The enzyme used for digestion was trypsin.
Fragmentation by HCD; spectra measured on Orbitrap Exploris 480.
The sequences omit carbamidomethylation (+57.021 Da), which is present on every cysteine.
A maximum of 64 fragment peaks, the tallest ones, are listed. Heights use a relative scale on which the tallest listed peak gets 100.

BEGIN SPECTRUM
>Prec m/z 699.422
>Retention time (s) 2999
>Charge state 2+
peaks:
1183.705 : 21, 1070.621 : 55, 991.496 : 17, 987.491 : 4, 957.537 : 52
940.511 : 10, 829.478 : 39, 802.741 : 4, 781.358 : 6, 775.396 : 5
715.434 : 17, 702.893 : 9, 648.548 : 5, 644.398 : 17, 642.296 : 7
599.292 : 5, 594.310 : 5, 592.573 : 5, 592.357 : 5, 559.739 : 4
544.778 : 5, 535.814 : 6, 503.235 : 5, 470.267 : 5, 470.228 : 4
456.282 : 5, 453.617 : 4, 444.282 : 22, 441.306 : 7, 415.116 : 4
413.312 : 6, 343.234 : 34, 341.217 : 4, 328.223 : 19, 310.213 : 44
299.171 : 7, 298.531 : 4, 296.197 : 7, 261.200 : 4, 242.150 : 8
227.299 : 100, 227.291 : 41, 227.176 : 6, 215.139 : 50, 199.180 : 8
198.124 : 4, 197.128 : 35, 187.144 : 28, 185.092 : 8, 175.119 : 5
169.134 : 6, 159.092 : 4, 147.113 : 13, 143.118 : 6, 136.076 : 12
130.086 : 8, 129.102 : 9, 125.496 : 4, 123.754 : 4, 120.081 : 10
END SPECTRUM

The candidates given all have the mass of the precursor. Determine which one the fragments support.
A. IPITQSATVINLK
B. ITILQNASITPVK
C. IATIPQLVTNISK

B fits best.

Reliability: very strong, 99%
Peak annotations: 129.10 is y1-H2O, 130.09 is y1-NH3, 147.11 is y1, 187.14 is a2, 197.13 is b2-H2O, 199.18 is internal IL-CO, 215.14 is b2, 227.18 is internal IL, 242.15 is internal LQ, 310.21 is b3-H2O, 328.22 is b3, 343.23 is y3, 413.31 is a4, 441.31 is b4, 444.28 is y4, 456.28 is internal TILQ, 470.27 is y9-H2O^2+, 535.81 is y10^2+, 592.36 is y11^2+, 644.40 is y6, 715.43 is y7, 829.48 is y8, 940.51 is y9-NH3, 957.54 is y9, 1070.62 is y10, 1183.71 is y11